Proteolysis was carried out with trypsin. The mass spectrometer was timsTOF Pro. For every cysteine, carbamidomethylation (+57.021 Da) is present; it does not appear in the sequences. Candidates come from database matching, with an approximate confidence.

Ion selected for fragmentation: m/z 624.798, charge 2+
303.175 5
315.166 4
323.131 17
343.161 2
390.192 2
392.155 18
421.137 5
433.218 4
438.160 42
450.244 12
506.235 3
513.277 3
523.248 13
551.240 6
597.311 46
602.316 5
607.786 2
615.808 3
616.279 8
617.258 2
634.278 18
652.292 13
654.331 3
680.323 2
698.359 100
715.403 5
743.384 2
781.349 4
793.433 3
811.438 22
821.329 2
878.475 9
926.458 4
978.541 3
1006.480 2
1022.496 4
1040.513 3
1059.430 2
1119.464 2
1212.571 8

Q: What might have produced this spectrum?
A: [Gln->pyro-Glu]-QPNDITFFQR
ID confidence: 0.99

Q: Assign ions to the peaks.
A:
303.18 y2
323.13 b3
343.16 internal-NDI
421.14 b4-17
433.22 y3-17
438.16 b4
450.24 y3
523.25 a5
551.24 b5
597.31 y4
616.28 parent-17^2
634.28 b6-18
652.29 b6
698.36 y5
781.35 b7-18
793.43 y6-18
811.44 y6
926.46 y7
1022.50 y8-18
1040.51 y8